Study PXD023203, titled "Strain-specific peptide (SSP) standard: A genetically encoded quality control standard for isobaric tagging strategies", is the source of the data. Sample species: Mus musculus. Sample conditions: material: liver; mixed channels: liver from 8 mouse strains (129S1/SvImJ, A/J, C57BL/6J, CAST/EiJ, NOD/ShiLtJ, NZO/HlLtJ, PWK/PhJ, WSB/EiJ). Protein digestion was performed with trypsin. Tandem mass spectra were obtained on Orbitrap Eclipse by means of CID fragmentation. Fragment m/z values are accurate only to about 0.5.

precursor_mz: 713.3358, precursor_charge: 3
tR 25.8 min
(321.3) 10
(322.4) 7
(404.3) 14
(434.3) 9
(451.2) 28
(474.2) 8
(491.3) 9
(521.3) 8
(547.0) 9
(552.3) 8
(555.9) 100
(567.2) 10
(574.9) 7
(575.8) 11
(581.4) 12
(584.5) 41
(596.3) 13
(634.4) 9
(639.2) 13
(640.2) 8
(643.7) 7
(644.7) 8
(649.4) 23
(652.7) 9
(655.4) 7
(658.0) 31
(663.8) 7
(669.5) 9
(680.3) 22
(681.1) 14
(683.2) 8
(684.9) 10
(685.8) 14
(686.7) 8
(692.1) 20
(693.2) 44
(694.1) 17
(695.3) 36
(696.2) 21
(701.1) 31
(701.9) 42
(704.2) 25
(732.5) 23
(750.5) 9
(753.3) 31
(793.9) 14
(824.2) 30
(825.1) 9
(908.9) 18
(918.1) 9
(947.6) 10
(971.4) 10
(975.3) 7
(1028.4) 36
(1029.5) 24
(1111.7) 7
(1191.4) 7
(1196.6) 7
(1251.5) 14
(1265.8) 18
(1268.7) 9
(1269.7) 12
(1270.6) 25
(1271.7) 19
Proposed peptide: [TMTpro]-GNAGQTNYGFANSTM[Oxidation]ER
Estimated probability: 0.99
Other possibilities: none close
PTMs: a TMTpro tag on the N-terminus and oxidation on M15
Chemical formula: C82[13C]7H137N25[15N]2O32S
Theoretical neutral mass: 2136.9819 Da
Explained intensity: 49%
Backbone bonds with an ion: 10 of 16
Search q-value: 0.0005
From protein: Fatty acid synthase (Fasn, P19096)
Position in protein: 2020-2036
Protein's organism: Mus musculus
Measured neutral mass: 2136.986 Da
Fragment matches:
451.2: y3
552.3: y4
555.9: b8²⁺
584.5: b9²⁺
596.3: y10²⁺
639.2: y5
658.0: b10²⁺
693.2: b11²⁺
704.2: y12²⁺ or a5
732.5: b5
750.5: b12²⁺
753.3: y6
793.9: b13²⁺
824.2: y7
825.1: y7 M+1
908.9: b15-H2O²⁺
918.1: b15²⁺
947.6: b7
971.4: y8
1028.4: y9
1029.5: y9 M+1
1191.4: y10